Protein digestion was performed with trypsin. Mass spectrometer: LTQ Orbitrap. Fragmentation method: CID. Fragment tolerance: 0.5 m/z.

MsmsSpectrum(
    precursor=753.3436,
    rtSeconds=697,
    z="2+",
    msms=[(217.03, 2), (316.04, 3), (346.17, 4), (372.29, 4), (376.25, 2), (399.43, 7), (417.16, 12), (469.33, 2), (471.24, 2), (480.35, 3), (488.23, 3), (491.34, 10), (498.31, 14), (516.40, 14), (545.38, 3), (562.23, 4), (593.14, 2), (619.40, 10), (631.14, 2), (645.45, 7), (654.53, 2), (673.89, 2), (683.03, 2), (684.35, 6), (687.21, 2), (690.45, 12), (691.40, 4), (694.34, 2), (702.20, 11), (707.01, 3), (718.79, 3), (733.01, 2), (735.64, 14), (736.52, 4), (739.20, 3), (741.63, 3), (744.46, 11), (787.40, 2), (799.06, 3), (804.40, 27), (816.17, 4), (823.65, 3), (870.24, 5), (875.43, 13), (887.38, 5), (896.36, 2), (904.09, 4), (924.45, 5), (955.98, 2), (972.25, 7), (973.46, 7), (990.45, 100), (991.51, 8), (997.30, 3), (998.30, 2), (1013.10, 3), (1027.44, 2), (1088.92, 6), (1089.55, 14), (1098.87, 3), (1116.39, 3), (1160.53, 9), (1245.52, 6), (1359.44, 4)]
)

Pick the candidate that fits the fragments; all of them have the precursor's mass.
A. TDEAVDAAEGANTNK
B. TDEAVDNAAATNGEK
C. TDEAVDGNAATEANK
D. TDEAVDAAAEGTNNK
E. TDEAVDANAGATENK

Result: E, TDEAVDANAGATENK. Ion matches (b and y): 16 for A, 16 for B, 14 for C, 17 for D and 22 for E.

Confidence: 0.99
Peak identities:
990.45,y10
804.40,y8
1089.55,y11
498.31,b5-H2O
516.40,b5
875.43,y9
417.16,b4
690.45,y7
702.20,b7
744.46,parent-H2O^2
619.40,y6
491.34,y4
1160.53,y12
991.51,y10 13C
973.46,y10-NH3
645.45,y13^2
1245.52,b13
684.35,b7-H2O
887.38,b9
691.40,y7 13C
1359.44,b14
346.17,b3
372.29,y3-H2O
562.23,y5
488.23,a5
1116.39,b12
217.03,b2
631.14,b6
787.40,y8-NH3